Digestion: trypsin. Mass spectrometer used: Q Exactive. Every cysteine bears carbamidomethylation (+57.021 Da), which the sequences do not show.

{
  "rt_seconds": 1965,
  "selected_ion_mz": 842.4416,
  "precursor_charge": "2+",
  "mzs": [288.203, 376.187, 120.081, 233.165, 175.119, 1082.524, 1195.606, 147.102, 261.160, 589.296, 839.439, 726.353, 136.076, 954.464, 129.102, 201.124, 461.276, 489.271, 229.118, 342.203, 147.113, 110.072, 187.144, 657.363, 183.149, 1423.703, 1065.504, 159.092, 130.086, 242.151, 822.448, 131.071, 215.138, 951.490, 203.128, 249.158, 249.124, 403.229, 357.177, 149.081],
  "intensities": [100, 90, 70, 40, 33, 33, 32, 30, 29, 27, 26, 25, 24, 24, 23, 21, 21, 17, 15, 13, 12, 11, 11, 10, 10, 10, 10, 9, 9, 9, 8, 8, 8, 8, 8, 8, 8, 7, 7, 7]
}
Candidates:
#1 FLDILQDLHGEDLR 50%
#2 FLDILQDLHGEDIR 50%
Mass alone cannot separate the I and L versions.
Neutral mass: 1682.869 Da
Fragment assignments, taking the likeliest candidate:
175.119  y1 +R
288.203  y2 +L
403.229  y3 +D
589.296  y5 +GE
726.353  y6 +H
839.439  y7 +L
954.464  y8 +D
1082.524  y9 +Q
1195.606  y10 +L
261.160  b2 +FL
376.187  b3 +D
489.271  b4 +I
1065.504  y9-NH3
233.165  a2
461.276  a4
201.124  internal-LD-CO
229.118  internal-LD
242.151  internal-LQ
342.203  internal-LDI
357.177  internal-LQD
110.072  imm. H
120.081  imm. F